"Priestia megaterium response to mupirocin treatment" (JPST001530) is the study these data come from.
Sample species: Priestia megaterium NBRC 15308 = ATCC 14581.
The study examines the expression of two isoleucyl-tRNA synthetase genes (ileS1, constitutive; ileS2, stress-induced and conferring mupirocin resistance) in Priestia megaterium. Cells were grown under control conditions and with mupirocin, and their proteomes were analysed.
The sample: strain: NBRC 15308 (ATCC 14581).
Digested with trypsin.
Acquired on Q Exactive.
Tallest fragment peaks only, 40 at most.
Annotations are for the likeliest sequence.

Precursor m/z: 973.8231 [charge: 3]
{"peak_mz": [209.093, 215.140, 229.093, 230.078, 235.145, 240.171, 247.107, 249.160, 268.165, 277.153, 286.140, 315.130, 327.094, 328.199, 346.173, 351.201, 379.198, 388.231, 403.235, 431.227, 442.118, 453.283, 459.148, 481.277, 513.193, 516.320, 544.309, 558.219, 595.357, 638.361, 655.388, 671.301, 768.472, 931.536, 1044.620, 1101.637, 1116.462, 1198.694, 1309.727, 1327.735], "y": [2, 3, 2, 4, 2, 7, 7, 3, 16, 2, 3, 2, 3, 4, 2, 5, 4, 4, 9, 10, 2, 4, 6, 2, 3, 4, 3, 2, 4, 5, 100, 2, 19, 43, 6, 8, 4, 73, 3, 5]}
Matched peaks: 388.231 (y4), 655.388 (y7), 328.199 (y7++), 768.472 (y8), 931.536 (y9), 1044.620 (y10), 1101.637 (y11), 1198.694 (y12), 1327.735 (y13), 229.093 (b2), 459.148 (b4), 558.219 (b5), 671.301 (b6), 1116.462 (b10), 638.361 (y7-NH3), 1309.727 (y13-H2O), 327.094 (b3-NH3), 442.118 (b4-NH3), 215.140 (int(TI)), 230.078 (int(ND)), 249.160 (int(IY-CO)), 268.165 (int(PGI)), 277.153 (int(IY)), 315.130 (int(QEG)), 431.227 (int(PGIY)), 481.277 (int(PGLGGV)), 544.309 (int(PGIYI))
Call: NNDDVLQEGMVYTIEPGIYIPGLGGVR
Assignment confidence: secure, 99%
Close rivals: -
Mass error: -0.3 ppm
Explained intensity: 86%
Protein match: Xaa-Pro dipeptidase (BG04_832, A0A0B6AGJ7)
Taxon: Priestia megaterium
Measured neutral mass: 2918.447 Da
Order taken from the database: Q7-M10, V11-I14, P21-L23, G24-R27